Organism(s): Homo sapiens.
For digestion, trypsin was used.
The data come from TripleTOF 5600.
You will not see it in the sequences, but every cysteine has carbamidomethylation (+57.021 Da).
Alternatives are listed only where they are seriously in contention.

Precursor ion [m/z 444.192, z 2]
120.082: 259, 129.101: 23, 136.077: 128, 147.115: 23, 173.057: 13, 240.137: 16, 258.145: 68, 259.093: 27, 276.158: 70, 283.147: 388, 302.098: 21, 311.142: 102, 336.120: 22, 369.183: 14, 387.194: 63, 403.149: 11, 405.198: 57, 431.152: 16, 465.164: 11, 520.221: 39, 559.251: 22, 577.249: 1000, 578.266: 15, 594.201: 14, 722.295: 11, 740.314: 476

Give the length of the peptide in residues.
It has 7 residues.

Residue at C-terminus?
Lysine, i.e. K.

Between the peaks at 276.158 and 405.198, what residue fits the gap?
Gap: 129.040 | Match: glutamate (E) | Residue mass: 129.043

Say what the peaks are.
m/z 577.25: y_5
m/z 740.31: y_6
m/z 283.15: a_2
m/z 120.08: F immonium
m/z 136.08: Y immonium
m/z 311.14: b_2
m/z 276.16: y_2
m/z 258.15: y_2-H2O
m/z 387.19: y_3-H2O
m/z 405.20: y_3
m/z 520.22: y_4
m/z 259.09: internal EE
m/z 147.12: y_1
m/z 336.12: internal YGD
m/z 302.10: internal GDE
m/z 173.06: internal GD
m/z 465.16: internal YGDE
m/z 722.30: y_6-H2O

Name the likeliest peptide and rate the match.
  FYGDEEK (0.99)